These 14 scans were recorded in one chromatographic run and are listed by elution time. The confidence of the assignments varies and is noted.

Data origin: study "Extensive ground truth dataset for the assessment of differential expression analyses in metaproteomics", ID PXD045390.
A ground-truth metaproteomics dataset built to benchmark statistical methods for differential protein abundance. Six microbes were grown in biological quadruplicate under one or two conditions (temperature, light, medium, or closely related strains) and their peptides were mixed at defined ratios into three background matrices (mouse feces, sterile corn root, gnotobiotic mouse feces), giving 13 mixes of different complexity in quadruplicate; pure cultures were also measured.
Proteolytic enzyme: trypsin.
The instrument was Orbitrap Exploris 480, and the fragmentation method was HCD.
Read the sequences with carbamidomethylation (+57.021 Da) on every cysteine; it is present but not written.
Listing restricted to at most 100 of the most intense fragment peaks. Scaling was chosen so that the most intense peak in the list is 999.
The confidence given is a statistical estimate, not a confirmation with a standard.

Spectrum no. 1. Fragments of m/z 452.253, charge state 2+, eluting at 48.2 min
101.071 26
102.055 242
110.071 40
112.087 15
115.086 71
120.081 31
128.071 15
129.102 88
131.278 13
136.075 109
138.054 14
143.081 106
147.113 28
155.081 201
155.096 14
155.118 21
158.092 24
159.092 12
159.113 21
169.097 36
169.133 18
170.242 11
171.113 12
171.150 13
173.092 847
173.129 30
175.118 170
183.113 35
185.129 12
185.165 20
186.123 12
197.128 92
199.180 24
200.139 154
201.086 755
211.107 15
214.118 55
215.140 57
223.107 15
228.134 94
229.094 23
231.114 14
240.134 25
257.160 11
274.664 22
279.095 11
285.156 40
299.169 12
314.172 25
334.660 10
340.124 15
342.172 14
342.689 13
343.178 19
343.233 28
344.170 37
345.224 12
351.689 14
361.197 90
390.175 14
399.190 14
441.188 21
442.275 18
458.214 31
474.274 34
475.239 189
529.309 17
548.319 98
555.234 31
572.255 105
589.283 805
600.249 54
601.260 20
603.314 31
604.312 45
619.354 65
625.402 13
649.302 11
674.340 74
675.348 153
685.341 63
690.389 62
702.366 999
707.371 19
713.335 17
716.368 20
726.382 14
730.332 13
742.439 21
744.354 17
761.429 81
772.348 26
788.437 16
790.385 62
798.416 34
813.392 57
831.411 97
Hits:
1) AAAAAPLYR | 0.45
Identified fragments:
175.118	y1
548.319	y4
274.664	y4++
619.354	y5
690.389	y6
761.429	y7
143.081	b2
214.118	b3
285.156	b4
158.092	y1-NH3
115.086	a2
186.123	a3
257.160	a4
112.087	imm(R-NH3)
136.075	imm(Y)

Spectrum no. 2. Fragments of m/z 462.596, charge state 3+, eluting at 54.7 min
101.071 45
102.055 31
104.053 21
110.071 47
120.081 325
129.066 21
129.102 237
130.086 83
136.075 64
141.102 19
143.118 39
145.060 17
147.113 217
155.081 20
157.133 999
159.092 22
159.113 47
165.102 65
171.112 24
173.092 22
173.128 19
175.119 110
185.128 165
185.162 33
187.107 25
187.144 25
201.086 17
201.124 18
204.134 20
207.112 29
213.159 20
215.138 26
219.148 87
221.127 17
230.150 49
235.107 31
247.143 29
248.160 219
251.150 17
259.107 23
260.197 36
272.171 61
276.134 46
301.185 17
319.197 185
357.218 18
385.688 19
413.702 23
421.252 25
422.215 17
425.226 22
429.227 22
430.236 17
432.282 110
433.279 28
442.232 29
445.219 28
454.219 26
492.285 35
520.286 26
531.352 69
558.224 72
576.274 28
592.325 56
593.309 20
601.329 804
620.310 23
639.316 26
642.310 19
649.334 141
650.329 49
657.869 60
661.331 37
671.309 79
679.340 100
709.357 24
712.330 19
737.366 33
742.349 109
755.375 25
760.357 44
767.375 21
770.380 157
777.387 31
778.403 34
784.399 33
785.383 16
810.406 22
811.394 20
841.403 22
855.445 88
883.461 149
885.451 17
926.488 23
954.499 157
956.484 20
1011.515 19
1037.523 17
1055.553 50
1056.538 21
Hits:
1) AIGNRDDIVIATK | 0.99
Identified fragments:
147.113	y1
248.160	y2
319.197	y3
432.282	y4
531.352	y5
601.329	y11++
657.869	y12++
185.128	b2
742.349	b7
954.499	b9
129.102	y1-H2O
130.086	y1-NH3
230.150	y2-H2O
301.185	y3-H2O
592.325	y11-H2O++
157.133	a2
143.118	internal-IG-CO
155.081	internal-AT-H2O
171.112	internal-IG
173.092	internal-AT
213.159	internal-IV

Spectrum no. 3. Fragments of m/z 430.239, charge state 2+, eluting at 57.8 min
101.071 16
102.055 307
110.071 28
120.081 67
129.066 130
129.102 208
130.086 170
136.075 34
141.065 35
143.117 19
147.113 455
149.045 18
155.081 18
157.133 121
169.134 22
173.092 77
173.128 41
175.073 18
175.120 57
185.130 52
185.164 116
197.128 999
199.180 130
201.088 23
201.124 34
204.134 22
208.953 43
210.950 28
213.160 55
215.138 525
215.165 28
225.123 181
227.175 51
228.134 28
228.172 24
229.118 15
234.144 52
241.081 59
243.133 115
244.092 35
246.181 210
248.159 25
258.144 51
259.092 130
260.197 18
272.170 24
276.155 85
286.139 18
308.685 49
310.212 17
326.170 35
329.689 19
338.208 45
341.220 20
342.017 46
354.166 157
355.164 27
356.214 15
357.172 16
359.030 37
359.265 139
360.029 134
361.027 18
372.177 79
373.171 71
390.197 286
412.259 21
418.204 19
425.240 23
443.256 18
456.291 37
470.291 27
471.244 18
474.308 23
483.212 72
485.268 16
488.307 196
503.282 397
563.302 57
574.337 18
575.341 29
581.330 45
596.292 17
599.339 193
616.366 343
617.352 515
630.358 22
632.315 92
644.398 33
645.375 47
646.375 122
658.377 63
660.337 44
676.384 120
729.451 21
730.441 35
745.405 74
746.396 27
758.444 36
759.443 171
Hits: no peptide assigned

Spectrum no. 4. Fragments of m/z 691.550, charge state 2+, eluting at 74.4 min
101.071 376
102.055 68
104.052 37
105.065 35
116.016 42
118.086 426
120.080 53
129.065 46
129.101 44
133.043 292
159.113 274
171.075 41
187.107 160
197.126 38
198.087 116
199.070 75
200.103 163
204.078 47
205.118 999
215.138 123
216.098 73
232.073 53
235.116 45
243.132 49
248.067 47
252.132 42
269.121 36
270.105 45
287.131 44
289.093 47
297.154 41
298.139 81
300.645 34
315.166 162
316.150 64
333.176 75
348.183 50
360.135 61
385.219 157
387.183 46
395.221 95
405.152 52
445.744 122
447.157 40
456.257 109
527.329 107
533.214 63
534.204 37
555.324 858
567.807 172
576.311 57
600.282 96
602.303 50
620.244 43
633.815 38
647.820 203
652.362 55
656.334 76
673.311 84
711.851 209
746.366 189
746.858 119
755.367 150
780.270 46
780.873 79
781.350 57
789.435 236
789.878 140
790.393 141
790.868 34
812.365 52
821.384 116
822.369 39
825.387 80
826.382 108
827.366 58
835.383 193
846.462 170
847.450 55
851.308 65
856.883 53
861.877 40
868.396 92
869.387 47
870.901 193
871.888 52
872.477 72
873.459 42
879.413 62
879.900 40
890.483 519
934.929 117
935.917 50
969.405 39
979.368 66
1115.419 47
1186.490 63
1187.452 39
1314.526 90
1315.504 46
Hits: none found
Part of the spectrum fits: RLDAVPHTPFCQSCAQSV (3+, m/z 691.66): y1 118.086, y2 205.118, y3 333.176, b3 385.219, b4 456.257, b5 555.324, b7 789.435, b8 890.483

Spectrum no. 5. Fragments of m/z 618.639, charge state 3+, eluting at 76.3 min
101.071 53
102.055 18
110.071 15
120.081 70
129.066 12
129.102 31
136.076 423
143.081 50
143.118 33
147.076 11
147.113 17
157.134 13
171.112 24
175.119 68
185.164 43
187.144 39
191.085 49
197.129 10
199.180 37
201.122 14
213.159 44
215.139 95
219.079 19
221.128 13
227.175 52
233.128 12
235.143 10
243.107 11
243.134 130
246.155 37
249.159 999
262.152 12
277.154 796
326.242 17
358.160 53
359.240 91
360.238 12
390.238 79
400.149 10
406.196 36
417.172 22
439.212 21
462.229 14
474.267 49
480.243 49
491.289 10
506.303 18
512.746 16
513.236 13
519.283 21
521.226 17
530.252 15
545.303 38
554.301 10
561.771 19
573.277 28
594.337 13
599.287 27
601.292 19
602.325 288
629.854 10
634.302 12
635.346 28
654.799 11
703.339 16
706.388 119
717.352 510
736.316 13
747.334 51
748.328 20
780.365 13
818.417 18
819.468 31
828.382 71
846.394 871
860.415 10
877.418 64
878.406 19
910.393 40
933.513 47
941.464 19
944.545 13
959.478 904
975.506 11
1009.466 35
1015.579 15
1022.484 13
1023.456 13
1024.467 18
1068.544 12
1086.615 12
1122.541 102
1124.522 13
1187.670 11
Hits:
1) SMDDFATAAGVSRPTLSK | 0.70
Identified fragments:
147.113	y1
944.545	y9
1015.579	y10
1086.615	y11
1187.670	y12
594.337	y12++
629.854	y13++
818.417	y16++
219.079	b2
129.102	y1-H2O
191.085	a2
120.081	imm(F)
Probable co-eluting peptide: LYIEDGADIAR (2+, m/z 618.32): y1 175.119, y2 246.155, b2 277.154, y3 359.240, b3 390.238, y4 474.267, y5 545.303, y6 602.325, b5 634.302, y7 717.352, y8 846.394, y9 959.478, y10 1122.541

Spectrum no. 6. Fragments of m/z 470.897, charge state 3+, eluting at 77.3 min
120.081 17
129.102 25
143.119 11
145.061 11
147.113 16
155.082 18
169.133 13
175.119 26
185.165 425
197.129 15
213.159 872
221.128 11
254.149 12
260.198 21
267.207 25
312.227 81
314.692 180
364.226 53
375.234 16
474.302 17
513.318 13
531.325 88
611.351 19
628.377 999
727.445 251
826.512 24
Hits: unidentified
Part of the spectrum fits: LVVPGVTVR (2+, m/z 470.30): y1 175.119, b2 213.159, b3 312.227, y3 375.234, y4 474.302, y5 531.325, y6 628.377, y7 727.445, y8 826.512

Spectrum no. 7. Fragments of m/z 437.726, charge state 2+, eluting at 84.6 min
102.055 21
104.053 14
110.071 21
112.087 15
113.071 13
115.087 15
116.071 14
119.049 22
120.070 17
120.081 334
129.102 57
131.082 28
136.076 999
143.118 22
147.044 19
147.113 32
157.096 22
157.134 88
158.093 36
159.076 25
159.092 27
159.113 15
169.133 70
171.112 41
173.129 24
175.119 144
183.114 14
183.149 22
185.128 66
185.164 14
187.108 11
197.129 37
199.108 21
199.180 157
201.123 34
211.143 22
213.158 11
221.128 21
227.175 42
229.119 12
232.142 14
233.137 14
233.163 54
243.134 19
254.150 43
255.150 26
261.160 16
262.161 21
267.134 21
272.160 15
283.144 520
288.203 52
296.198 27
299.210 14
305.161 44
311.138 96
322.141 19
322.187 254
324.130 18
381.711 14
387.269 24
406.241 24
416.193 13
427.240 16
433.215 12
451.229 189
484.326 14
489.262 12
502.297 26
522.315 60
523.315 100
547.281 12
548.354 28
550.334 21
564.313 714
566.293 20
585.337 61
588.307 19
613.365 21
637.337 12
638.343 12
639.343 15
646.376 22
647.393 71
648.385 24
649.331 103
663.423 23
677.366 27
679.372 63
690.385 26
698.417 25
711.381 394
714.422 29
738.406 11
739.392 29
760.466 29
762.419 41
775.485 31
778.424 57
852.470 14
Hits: none found

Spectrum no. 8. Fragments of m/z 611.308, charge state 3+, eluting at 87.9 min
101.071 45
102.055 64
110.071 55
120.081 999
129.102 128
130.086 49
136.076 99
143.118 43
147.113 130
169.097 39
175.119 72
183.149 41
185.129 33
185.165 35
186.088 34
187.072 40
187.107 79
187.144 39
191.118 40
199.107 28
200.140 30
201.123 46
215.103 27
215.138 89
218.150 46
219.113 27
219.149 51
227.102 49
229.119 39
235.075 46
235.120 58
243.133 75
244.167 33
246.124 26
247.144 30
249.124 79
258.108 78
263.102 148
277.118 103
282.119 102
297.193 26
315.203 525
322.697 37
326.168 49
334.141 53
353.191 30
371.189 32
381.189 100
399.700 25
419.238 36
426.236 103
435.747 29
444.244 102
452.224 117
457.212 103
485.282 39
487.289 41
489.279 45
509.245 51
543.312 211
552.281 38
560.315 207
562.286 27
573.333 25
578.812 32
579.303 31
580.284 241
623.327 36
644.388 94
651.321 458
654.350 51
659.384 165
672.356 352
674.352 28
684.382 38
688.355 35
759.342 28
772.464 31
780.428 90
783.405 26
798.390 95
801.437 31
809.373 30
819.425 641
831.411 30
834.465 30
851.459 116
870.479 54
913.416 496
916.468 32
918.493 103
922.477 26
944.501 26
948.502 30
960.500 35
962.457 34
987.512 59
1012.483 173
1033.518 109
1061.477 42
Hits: none found
Part of the spectrum fits: SGHVAGAAFDVFEVEPAK (3+, m/z 610.97): y1 147.113, y2 218.150, b3 282.119, y3 315.203, b4 381.189, y4 444.244, b5 452.224, b6 509.245, y5 543.312, b7 580.284, b8 651.321, y6 672.356, b9 798.390, y7 819.425, b10 913.416, y8 918.493, b11 1012.483, y9 1033.518

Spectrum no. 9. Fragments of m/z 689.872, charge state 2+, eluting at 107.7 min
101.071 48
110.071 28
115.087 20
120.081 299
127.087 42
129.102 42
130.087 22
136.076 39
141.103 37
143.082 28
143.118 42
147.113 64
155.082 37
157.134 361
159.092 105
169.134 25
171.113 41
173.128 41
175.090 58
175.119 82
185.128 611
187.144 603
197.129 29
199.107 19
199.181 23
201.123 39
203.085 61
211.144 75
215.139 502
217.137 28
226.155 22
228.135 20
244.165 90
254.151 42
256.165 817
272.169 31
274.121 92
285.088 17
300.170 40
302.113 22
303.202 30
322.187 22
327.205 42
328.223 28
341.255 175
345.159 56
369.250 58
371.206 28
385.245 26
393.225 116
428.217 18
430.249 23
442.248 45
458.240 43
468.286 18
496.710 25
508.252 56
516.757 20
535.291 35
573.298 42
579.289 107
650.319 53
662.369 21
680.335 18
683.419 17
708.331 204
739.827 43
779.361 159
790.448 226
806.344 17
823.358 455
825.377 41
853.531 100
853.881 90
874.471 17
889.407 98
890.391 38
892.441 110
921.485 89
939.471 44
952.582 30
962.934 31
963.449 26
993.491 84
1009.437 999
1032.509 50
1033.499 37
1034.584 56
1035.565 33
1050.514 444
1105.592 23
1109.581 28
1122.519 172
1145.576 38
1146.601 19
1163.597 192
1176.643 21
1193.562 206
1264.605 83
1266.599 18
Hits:
1) TLIGTIEDTMGVK with an M+1 precursor | 0.90
Identified fragments:
147.113	y1
303.202	y3
535.291	y5
650.319	y6
779.361	y7
892.441	y8
993.491	y9
1050.514	y10
1163.597	y11
215.139	b2
328.223	b3
385.245	b4
129.102	y1-H2O
130.087	y1-NH3
1032.509	y10-H2O
516.757	y10-H2O++
1145.576	y11-H2O
573.298	y11-H2O++
197.129	b2-H2O
468.286	b5-H2O
187.144	a2
Probable co-eluting peptide: IAAIWDEADAFR (2+, m/z 689.34): y1 175.119, b2 185.128, b3 256.165, y2 322.187, b4 369.250, y3 393.225, y4 508.252, y5 579.289, y6 708.331, y7 823.358, y8 1009.437, y9 1122.519, y10 1193.562

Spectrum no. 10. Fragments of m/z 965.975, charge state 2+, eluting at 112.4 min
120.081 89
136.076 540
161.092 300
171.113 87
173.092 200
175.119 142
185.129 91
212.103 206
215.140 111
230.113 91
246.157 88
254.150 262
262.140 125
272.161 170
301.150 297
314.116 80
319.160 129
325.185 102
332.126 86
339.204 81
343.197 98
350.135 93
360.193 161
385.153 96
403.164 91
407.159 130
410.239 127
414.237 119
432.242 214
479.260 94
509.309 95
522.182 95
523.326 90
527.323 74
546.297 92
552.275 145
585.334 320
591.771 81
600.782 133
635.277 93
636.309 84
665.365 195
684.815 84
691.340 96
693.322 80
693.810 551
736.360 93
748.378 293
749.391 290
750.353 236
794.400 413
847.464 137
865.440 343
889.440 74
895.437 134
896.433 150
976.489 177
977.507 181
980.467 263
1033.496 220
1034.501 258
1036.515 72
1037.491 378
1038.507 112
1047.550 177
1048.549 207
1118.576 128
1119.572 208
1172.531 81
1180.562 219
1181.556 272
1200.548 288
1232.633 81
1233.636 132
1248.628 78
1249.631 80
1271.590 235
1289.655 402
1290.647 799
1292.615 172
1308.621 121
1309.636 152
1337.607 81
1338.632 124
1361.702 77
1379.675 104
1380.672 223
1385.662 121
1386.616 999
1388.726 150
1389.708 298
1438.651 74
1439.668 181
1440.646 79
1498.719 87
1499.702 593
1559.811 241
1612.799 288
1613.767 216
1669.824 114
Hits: no confident match
Part of the spectrum fits: ALSVGLVGNAAEVYPEIAR (2+, m/z 965.03): y1 175.119, b2 185.129, y2 246.157, b3 272.161, y5 585.334, y7 847.464, y9 1047.550, y10 1118.576, y11 1232.633, y12 1289.655, y13 1388.726

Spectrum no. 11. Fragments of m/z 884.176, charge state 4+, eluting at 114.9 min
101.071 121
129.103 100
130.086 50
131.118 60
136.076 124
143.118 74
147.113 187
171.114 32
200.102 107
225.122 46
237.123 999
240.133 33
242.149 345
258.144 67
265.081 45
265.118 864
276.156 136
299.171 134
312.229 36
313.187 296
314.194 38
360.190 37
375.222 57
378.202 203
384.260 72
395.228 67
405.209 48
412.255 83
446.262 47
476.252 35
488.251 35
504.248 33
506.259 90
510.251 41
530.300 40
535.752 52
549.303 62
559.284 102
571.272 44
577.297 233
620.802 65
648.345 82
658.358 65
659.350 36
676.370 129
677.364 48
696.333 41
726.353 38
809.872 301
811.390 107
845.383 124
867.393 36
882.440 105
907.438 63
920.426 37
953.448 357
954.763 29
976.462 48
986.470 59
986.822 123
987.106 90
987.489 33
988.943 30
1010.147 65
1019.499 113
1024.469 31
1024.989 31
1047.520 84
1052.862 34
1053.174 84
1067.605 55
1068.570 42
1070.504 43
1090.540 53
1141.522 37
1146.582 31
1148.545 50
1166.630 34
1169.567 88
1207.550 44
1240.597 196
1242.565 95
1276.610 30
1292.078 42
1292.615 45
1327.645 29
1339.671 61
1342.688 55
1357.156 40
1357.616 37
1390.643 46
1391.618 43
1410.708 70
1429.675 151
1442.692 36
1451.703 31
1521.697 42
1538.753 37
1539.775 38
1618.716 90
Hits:
1) TYLQAVPYFDRLDYVAPMNQEHAYAMAVEK | 0.55
2) TYLQAVPYFDRLDYVAPMNQEHAFAM[Oxidation]AVEK | 0.45
Different peptides fit this precursor.
Identified fragments, taking the likeliest candidate:
147.113	y1
276.156	y2
375.222	y3
446.262	y4
648.345	y6
811.390	y7
882.440	y8
1019.499	y9
510.251	y9++
1148.545	y10
1276.610	y11
1390.643	y12
1521.697	y13
1618.716	y14
809.872	y14++
845.383	y15++
976.462	y17++
1429.675	y24++
953.448	y24+++
1010.147	y26+++
1090.540	y28+++
265.118	b2
378.202	b3
506.259	b4
577.297	b5
676.370	b6
986.470	b25+++
129.103	y1-H2O
130.086	y1-NH3
258.144	y2-H2O
360.190	b3-H2O
488.251	b4-H2O
559.284	b5-H2O
658.358	b6-H2O
659.350	b6-NH3
237.123	a2
549.303	a5
143.118	internal-AV-CO
171.114	internal-AV
200.102	internal-QA
242.149	internal-LQ
299.171	internal-QAV
313.187	internal-LQA
412.255	internal-LQAV
476.252	internal-YLQA
101.071	imm(Q)
136.076	imm(Y)

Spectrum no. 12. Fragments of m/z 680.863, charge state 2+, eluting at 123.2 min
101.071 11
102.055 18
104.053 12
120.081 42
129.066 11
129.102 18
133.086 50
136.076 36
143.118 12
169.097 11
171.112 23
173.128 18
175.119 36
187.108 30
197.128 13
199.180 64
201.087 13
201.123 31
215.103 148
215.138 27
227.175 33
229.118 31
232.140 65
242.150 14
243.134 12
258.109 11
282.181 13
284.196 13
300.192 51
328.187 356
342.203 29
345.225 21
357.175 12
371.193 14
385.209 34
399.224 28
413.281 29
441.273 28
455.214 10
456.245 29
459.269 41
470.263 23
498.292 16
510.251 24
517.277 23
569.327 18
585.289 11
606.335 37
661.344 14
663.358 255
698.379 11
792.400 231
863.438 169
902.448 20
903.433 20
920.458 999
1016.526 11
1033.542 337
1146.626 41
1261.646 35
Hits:
1) VDLAVPMM[Oxidation]LSLR | 0.15
2) VDLAVPM[Oxidation]MLSLR | 0.10
The peaks do not settle the modification site.
Identified fragments, taking the likeliest candidate:
175.119	y1
863.438	y7
1033.542	y9
517.277	y9++
1146.626	y10
1261.646	y11
215.103	b2
328.187	b3
399.224	b4
498.292	b5
1016.526	y9-NH3
187.108	a2
300.192	a3
284.196	internal-LAV
104.053	imm(M)

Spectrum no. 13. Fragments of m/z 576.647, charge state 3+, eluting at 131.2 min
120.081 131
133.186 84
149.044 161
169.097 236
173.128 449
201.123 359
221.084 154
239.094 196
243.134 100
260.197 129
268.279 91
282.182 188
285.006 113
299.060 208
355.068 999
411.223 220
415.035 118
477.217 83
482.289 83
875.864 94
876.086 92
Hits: no confident match

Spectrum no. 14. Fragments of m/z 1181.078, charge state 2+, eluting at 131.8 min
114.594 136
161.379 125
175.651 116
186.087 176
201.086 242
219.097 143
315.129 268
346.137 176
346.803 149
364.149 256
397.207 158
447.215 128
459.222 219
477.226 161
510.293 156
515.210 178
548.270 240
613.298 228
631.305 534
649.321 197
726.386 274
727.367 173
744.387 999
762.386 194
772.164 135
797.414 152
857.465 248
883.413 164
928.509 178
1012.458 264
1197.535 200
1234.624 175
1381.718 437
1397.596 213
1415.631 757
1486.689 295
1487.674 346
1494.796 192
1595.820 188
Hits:
1) DFTIATIIAPAGGIDETAAEGGAEA | 0.90
Identified fragments:
219.097	y2
1415.631	y16
1486.689	y17
364.149	b3
477.226	b4
548.270	b5
649.321	b6
201.086	y2-H2O
515.210	y6-H2O
1397.596	y16-H2O
346.137	b3-H2O
459.222	b4-H2O
631.305	b6-H2O
744.387	b7-H2O
857.465	b8-H2O
928.509	b9-H2O
186.087	internal-AGG
315.129	internal-AEGG